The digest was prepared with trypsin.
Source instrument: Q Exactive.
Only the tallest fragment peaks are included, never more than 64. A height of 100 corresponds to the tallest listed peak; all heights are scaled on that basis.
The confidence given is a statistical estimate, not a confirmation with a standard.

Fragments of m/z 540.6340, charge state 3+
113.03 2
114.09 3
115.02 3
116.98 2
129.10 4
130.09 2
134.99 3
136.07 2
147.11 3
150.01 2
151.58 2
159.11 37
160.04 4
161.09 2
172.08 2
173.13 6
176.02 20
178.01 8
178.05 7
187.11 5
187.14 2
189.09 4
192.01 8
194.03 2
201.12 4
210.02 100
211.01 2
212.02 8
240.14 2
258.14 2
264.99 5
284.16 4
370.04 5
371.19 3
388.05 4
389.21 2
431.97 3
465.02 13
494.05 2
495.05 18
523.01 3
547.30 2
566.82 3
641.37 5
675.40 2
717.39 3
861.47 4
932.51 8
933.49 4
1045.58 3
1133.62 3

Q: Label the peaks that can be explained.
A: 147.11 y1 +K | 547.30 y5 | 675.40 y6 +K | 861.47 y8 +DA | 932.51 y9 +A | 1045.58 y10 +I | 566.82 y11^2 +S | 717.39 y14^2 +TSL | 187.11 b2 +SV | 129.10 y1-18 | 130.09 y1-17 | 258.14 y2-18 | 159.11 a2 | 371.19 IADA internal | 389.21 TSLS internal

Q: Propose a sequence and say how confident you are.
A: SVTSLSIADAKSAIEK
Conf.: 99%
Not ruled out: none close

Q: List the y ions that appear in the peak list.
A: y1, y5, y6, y8, y9, y10, y11 and y14.

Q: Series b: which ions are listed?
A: b2.

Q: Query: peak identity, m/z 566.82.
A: At m/z 566.82 the ion is y11^2, which denotes the last 11 residues (SIADAKSAIEK), charge 2+.

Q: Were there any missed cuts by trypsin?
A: Cleavage was missed after K11, for a total of 1.